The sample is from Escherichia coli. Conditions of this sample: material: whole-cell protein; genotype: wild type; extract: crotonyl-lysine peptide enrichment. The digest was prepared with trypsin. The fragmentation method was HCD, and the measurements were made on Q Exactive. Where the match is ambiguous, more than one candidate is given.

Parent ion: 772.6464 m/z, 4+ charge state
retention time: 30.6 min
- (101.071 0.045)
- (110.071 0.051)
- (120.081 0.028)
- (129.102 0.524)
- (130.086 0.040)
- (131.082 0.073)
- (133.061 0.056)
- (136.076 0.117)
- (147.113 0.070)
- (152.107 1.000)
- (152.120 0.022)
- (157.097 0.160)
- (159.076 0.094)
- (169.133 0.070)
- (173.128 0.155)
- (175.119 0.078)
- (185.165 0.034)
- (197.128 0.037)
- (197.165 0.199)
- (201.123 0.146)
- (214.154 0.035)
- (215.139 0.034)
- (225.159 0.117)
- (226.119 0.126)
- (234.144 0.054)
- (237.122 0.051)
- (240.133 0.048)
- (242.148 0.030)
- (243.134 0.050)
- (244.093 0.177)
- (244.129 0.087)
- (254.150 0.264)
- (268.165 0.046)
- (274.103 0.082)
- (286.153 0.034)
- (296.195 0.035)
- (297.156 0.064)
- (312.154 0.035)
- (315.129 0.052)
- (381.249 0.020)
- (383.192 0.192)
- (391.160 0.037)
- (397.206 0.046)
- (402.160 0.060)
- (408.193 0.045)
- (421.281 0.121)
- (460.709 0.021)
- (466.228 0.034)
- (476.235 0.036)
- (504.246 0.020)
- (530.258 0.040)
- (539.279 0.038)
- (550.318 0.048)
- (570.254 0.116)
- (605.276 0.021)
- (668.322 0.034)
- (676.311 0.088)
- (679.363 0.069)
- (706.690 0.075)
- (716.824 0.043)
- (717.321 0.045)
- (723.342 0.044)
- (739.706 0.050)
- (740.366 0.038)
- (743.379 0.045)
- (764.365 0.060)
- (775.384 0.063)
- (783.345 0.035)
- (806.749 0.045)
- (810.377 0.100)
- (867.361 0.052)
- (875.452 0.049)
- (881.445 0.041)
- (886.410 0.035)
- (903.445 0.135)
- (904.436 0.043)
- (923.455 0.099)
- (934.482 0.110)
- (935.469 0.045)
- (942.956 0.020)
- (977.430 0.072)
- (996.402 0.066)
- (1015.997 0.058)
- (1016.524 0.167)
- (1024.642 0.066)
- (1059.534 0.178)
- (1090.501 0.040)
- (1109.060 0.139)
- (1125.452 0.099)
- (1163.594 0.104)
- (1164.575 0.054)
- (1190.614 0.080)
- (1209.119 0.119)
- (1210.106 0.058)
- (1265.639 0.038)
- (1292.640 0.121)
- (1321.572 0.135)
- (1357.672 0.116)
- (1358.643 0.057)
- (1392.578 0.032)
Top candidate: GVSADQISIVSYGK(cr)EKPAVLGHDEAAYSK
ID confidence: more likely than not
Next best: GVSADQISIVSYGKEK(cr)PAVLGHDEAAYSK, less likely
The doubt is over which residue is modified.
Protein match: Peptidoglycan-associated lipoprotein (pal, P0A913)
Fragment annotation (first sequence): a2 = 129.102, int GK(cr)E = 383.192, y19^2+ = 1059.534, b2 = 157.097, y20^2+ = 1109.060, b3-18 = 226.119, y22^2+ = 1209.119, imm(Y) = 136.076, y13 = 1357.672, y17^2+ = 934.482, b3 = 244.129, int SAD = 274.103, y19^3+ = 706.690, y9 = 977.430, y1 = 147.113, b4-18 = 297.156, int SADQ = 402.160, y18^2+ = 1015.997, y2 = 234.144, int ADQ = 315.129, imm(H) = 110.071, y20^3+ = 739.706, y3 = 397.206, int PAV = 268.165, y14^2+ = 743.379, imm(Q) = 101.071, y1-17 = 130.086, y10 = 1090.501, b8-18 = 740.366, y23^2+ = 1265.639, y5 = 539.279, y7 = 783.345, y6 = 668.322, y8^2+ = 460.709, int SYGK(cr) = 504.246, int PAVL = 381.249